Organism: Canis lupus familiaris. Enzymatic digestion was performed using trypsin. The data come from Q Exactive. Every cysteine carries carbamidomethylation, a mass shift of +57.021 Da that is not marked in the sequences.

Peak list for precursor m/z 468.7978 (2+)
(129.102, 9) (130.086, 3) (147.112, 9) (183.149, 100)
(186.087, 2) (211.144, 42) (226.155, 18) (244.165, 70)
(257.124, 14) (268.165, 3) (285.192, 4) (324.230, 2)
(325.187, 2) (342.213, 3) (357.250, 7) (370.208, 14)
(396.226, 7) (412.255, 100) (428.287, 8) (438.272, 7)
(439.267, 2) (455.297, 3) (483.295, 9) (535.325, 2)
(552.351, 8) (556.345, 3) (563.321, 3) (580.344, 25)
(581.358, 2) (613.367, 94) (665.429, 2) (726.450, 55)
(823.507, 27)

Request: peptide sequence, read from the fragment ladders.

The precursor sits at m/z 468.7978 with charge 2+, so the neutral mass is 935.581 Da.

Take water plus a proton (19.018) as the start and read the y series from the C-terminus:
y1 147.112: +128.094 = K
y2 244.165: +97.053 = P
y3 357.250: +113.085 = L/I
y4 428.287: +71.037 = A
y5 556.345: +128.058 = Q
y6 613.367: +57.022 = G
y7 726.450: +113.083 = L/I
y8 823.507: +97.057 = P
Subtract the last y ion from the whole peptide (MH+): 113.08 = L/I

b series, N-terminal end first, starting from the mass of a proton (1.007):
b2 211.144: +210.137 = maybe L/I + P; order not shown
b3 324.230: +113.086 = L/I
b ion 580.344: +256.114 = a gap consistent with Q + Q
Gap between the last b ion and the whole peptide (MH+, less water): 338.23 = a gap, not read here

So the match is LPIGQALPK, and its mass works out to 935.580 Da. The ladders do not distinguish L from I.

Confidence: almost certain, 99%
Peak identities:
129.102 y1-H2O
130.086 y1-NH3
147.112 y1
183.149 a2
186.087 int(GQ)
211.144 b2
226.155 y2-H2O
244.165 y2
257.124 int(GQA)
268.165 int(PIG)
324.230 b3
357.250 y3
370.208 int(IGQA)
396.226 int(PIGQ)
412.255 y8++
428.287 y4
552.351 a6
556.345 y5
563.321 b6-NH3
580.344 b6
613.367 y6
726.450 y7
823.507 y8